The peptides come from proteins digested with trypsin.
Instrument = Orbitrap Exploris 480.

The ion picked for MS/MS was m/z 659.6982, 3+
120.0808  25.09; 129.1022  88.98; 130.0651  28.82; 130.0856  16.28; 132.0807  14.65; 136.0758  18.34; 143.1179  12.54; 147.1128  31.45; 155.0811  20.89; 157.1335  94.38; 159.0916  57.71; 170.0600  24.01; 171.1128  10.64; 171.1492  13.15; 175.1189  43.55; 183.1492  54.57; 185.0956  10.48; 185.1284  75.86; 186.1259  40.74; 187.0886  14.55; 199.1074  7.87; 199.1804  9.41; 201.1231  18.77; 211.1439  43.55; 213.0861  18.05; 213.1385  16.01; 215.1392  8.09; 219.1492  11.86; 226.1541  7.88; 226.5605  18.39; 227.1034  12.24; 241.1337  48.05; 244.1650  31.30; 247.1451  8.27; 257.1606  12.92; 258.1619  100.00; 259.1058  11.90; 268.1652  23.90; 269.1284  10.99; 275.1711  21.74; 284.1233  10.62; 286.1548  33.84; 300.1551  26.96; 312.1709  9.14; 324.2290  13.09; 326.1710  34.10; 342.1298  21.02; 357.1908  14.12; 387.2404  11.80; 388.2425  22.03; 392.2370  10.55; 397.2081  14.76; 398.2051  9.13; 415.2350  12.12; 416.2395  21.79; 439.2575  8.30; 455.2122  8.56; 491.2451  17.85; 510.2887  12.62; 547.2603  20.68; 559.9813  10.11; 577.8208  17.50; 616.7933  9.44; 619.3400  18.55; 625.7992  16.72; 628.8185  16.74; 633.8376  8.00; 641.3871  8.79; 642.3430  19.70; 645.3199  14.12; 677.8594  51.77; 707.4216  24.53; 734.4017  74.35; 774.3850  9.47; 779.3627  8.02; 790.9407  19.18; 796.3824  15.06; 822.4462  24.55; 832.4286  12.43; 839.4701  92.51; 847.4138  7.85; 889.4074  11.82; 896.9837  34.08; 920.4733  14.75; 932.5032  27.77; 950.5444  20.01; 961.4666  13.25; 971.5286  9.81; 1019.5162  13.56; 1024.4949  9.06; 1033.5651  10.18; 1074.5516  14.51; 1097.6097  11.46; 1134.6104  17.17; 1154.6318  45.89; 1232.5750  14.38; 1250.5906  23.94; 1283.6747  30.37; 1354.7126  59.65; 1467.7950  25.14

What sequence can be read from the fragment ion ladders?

A neutral mass of 1976.073 Da follows from the precursor at m/z 659.6982 with charge 3+.

y-ion ladder, read starting at the C-terminus, from H2O plus a proton (19.018):
y1 175.1189: +156.1011 = R
y(n) 707.4216: +532.3027 = a gap, not read here
y(n) 822.4462: +115.0246 = D
y(n) 950.5444: +128.0982 = K
y(n) 1097.6097: +147.0653 = F
y(n) 1154.6318: +57.0221 = G
y(n) 1283.6747: +129.0429 = E
y(n) 1354.7126: +71.0379 = A
y(n) 1467.7950: +113.0824 = L/I
Subtract the last y ion from the whole peptide (MH+): 509.29 = a gap, not read here

b series (read from the N-terminus; start 1.007, a proton):
b2 185.1284: +184.1211 = a mass that would fit A + L/I
b3 300.1551: +115.0267 = D
b4 397.2081: +97.0530 = P
b5 510.2887: +113.0806 = L/I

Putting the steps together: [184.1211 Da]DPLLAEGFKD[532.3027 Da]R. This is not a full sequence. Any L could be I.

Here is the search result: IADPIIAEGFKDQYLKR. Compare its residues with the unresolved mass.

The gap of 184.1211 is IA, calculated 184.121.
The gap of 532.3027 is QYLK, calculated 532.301.
Total: 1976.073 Da calculated, 1976.073 Da from the precursor.

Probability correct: 99%
Fragment ions: 120.0808 = imm. F, 136.0758 = imm. Y, 157.1335 = a2, 175.1189 = y1, 185.1284 = b2, 284.1233 = int ADP, 300.1551 = b3, 324.2290 = int PII, 326.1710 = int DPI, 397.2081 = b4, 439.2575 = int DPII, 510.2887 = b5, 559.9813 = y14 3+, 577.8208 = y9 2+, 642.3430 = y10 2+, 677.8594 = y11 2+, 707.4216 = y5, 734.4017 = y12 2+, 790.9407 = y13 2+, 822.4462 = y6, 839.4701 = y14 2+, 896.9837 = y15 2+, 932.5032 = y16 2+, 950.5444 = y7, 1097.6097 = y8, 1154.6318 = y9, 1283.6747 = y10, 1354.7126 = y11, 1467.7950 = y12